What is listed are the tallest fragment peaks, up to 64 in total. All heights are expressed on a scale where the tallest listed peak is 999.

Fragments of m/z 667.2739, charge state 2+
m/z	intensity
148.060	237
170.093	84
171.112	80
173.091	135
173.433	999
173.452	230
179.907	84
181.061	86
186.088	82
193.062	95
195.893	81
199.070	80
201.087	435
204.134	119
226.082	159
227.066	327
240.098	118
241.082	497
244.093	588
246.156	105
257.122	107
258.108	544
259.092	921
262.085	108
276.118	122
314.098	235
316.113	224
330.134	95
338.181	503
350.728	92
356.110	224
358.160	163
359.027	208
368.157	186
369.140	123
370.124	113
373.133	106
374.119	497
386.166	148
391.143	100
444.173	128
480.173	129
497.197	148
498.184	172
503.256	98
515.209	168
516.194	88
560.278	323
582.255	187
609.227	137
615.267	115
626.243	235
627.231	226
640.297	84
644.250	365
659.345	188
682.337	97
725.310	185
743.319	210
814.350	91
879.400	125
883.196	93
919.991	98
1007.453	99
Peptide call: QGAEEEVAEDQE, almost certain, 99%
Modifications: none; Mass error: +1.1 ppm; Intensity explained: 42%; Cleavages seen: 10 of 11; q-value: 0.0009; From protein: Small ribosomal subunit protein uS2 (rpsB, Q185S8); Protein positions: 226-237; Protein's organism: Clostridioides difficile; Precursor neutral mass: 1332.533 Da; Order not shown by the fragments: Q1-G2
Peak assignments: y1 (148.060), b2 (186.088), b3-17 (240.098), b3 (257.122), y2-18 (258.108), y2-17 (259.092), y2 (276.118), internal AED (316.113), internal EEV (358.160), b4-18 (368.157), b4-17 (369.140), y3-18 (373.133), y3-17 (374.119), b4 (386.166), y3 (391.143), internal AEDQ (444.173), b5-18 (497.197), b5-17 (498.184), b5 (515.209), b6-18 (626.243), b6-17 (627.231), b6 (644.250), b7-18 (725.310), b7 (743.319), b8 (814.350)

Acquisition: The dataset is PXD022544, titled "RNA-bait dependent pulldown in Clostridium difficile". Organism of origin: Clostridioides difficile 630. Enzymatic digestion was performed using trypsin. Which instrument and fragmentation? Orbitrap Fusion and HCD.